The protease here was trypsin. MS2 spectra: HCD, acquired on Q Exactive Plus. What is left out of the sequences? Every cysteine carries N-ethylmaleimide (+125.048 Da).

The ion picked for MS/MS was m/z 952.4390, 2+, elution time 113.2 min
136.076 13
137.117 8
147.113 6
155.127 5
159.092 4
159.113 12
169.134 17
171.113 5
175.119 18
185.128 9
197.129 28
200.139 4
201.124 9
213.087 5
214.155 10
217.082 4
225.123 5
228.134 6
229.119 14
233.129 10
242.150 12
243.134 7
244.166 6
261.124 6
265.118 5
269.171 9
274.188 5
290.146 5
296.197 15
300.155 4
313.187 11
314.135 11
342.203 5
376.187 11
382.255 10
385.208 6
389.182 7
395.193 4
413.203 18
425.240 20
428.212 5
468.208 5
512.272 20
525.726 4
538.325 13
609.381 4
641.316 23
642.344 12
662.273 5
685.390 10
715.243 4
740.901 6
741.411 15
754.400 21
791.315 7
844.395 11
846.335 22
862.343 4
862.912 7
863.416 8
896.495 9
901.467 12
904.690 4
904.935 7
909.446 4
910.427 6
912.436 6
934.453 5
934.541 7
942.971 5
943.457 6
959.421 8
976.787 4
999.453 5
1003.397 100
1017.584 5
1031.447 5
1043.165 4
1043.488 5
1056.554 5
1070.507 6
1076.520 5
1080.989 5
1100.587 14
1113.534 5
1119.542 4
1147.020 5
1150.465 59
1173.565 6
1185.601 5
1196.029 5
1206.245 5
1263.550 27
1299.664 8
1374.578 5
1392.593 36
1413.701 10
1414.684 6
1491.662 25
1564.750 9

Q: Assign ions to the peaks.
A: 175.119 = y1 | 290.146 = y2 | 662.273 = y5 | 791.315 = y6 | 1003.397 = y8 | 1150.465 = y9 | 1263.550 = y10 | 1392.593 = y11 | 1491.662 = y12 | 844.395 = y14++ | 217.082 = b2 | 314.135 = b3 | 413.203 = b4 | 512.272 = b5 | 641.316 = b6 | 754.400 = b7 | 901.467 = b8 | 1374.578 = y11-H2O | 395.193 = b4-H2O | 385.208 = a4 | 169.134 = internal-PV-CO | 197.129 = internal-PV | 201.124 = internal-VE-CO | 213.087 = internal-DP | 225.123 = internal-EL-H2O | 229.119 = internal-VE | 243.134 = internal-EL | 296.197 = internal-PVV | 342.203 = internal-VEL | 425.240 = internal-PVVE | 538.325 = internal-PVVEL | 685.390 = internal-PVVELF

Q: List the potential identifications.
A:
1. TDPVVELFPDEENEDR	0.99

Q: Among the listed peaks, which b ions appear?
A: b2, b3, b4, b5, b6, b7 and b8.

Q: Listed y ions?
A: y1, y2, y5, y6, y8, y9, y10, y11, y12 and y14.

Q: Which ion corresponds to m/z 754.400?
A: m/z: 754.400 | Ion: b7 | Description: the first 7 residues (TDPVVEL), charge 1+

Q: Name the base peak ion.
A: The peak at m/z 1003.397 comes from y8, that is, the last 8 residues (PDEENEDR), charge 1+.